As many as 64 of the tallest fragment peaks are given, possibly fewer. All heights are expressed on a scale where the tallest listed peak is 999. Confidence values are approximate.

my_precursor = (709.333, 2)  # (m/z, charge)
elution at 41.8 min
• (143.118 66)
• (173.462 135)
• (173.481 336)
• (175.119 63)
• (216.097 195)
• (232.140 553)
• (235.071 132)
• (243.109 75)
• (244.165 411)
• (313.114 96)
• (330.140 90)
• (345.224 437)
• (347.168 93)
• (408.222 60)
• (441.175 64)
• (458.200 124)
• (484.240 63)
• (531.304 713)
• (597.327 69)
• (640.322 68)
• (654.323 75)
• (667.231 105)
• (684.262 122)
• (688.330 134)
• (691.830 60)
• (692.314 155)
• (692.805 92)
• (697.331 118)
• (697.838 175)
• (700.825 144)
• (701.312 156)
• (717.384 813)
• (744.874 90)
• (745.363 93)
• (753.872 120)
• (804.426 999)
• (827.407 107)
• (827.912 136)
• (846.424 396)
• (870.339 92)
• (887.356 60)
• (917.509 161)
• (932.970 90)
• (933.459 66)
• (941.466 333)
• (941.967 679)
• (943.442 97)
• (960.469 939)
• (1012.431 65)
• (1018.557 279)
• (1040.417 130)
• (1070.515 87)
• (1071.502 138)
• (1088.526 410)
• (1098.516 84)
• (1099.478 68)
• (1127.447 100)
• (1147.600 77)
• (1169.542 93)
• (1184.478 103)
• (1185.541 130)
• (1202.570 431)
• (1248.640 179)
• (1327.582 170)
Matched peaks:
y1: 175.119
y2: 232.140
y3: 345.224
y4: 531.304
y5: 717.384
y6: 846.424
y7: 960.469
y8: 1088.526
y9: 1202.570
b2: 216.097
b3: 330.140
b4: 458.200
b7: 887.356
y7-NH3: 943.442
y8-H2O: 1070.515
y8-NH3: 1071.502
y9-NH3: 1185.541
b3-NH3: 313.114
b4-NH3: 441.175
b6-NH3: 684.262
b7-NH3: 870.339
parent-NH3²⁺: 700.825
int. NQ: 243.109
First choice: TNNQNEWWIGR (0.99)
Mods: none
Molecular formula: C62H88N20O19
Monoisotopic mass: 1416.6535 Da
Share of listed intensity explained: 48%
Backbone bonds with an ion: 9 of 10
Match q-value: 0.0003
Source protein: BAR adaptor protein Hob1 (hob1, B6JXP4)
Species: Schizosaccharomyces japonicus
Measured neutral mass: 1416.651 Da
Residues whose order the peaks leave open: T1-N2
Apparently also in the isolation window: AVTETLPAEVFNK/2 at m/z 709.88, with y3 408.222, y7 804.426, y8 917.509, y9 1018.557, y10 1147.600, y11 1248.640

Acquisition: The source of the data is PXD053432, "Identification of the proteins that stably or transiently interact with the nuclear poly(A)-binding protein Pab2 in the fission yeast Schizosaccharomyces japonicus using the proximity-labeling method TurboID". The sample was sourced from Schizosaccharomyces japonicus. Experimental condition: material: vegetative cells; genotype: Pab2-TurboID fusion; treatment: bait: Pab2-TurboID proximity labeling; extract: streptavidin enrichment of biotinylated proteins. Proteins were cut into peptides with trypsin. Recorded with HCD fragmentation (instrument: Orbitrap Fusion).